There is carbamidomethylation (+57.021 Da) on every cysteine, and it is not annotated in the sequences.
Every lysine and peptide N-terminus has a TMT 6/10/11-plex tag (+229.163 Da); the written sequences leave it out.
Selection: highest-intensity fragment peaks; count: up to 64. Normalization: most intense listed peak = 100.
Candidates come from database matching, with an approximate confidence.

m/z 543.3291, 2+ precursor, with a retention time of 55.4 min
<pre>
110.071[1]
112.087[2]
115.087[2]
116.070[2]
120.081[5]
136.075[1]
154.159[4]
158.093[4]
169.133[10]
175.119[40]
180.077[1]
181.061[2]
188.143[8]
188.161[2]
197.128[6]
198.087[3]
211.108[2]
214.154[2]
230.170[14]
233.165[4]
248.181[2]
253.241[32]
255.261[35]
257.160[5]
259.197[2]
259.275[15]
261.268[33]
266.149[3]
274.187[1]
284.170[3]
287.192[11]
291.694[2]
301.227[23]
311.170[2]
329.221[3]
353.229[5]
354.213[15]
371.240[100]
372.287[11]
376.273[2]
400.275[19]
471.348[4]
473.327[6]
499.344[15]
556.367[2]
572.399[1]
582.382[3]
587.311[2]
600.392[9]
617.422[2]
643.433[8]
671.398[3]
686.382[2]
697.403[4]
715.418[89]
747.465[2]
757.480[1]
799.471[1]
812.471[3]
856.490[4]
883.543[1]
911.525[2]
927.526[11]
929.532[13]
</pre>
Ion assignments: 175.12 y1 +R | 274.19 y2 +V | 371.24 y3 +P | 587.31 y5 +TD | 686.38 y6 +V | 799.47 y7 +I | 287.19 b1 +G | 400.28 b2 +I | 499.34 b3 +V | 600.39 b4 +T | 715.42 b5 +D | 812.47 b6 +P | 158.09 y1-NH3 | 257.16 y2-NH3 | 353.23 y3-H2O | 354.21 y3-NH3 | 582.38 b4-H2O | 697.40 b5-H2O | 259.20 a1 | 471.35 a3 | 572.40 a4 | 169.13 internal PV-CO | 197.13 internal PV | 112.09 R-NH3 immonium | 230.17 cleaved tag
Rank 1: GIVTDPVR
Certainty: almost certain
Modified residues: only the fixed ones
Formula: C45[13C]4H85N12[15N]O14
Protein: Nidogen-1 (Nid1, P10493)
Protein positions: 1066-1073

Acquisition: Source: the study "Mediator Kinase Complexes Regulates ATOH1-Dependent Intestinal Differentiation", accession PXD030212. The sample under study is from Mus musculus. Experimental condition: material: small intestinal organoids. The digestion used trypsin. Recorded on Orbitrap Exploris 480.